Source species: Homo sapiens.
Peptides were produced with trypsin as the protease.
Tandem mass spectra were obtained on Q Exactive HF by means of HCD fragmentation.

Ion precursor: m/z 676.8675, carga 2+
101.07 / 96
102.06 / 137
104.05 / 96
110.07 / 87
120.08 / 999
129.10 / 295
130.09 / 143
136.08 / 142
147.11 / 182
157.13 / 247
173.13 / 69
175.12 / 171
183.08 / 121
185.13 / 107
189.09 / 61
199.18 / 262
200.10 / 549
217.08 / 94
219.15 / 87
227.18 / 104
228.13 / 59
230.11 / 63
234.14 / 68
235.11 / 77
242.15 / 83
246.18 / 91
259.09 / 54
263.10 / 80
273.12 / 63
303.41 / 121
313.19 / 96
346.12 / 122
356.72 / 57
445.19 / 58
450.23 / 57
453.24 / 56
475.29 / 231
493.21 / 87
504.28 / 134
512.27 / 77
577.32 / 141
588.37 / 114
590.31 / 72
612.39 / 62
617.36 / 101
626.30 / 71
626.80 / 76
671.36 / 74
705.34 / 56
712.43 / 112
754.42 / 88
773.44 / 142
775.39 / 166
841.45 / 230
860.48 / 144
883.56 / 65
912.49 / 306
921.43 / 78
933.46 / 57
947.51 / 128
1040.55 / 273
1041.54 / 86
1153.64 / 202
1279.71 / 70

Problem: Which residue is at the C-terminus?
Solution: R, that is, arginine.

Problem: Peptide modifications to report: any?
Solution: Negative.

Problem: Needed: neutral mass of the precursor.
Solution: Multiplying (m/z − 1.00728) by 2 gives a neutral mass of 1351.720 Da.

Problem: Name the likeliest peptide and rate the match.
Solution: AQIQASHITVER
Confidence: firm, 99%
Other possibilities: none in contention

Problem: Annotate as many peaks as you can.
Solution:
| m/z | ion |
|---|---|
| 175.12 | y1 +R |
| 504.28 | y4 +TVE |
| 617.36 | y5 +I |
| 754.42 | y6 +H |
| 841.45 | y7 +S |
| 912.49 | y8 +A |
| 1040.55 | y9 +Q |
| 1153.64 | y10 +I |
| 577.32 | y10^2 |
| 200.10 | b2 +AQ |
| 313.19 | b3 +I |
| 512.27 | y9-NH3^2 |
| 183.08 | b2-NH3 |
| 101.07 | imm. Q |
| 102.06 | imm. E |
| 110.07 | imm. H |

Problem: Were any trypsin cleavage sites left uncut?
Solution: Zero missed sites.

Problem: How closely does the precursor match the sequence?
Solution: m/z (calc) = 676.8677; error = -0.3 ppm.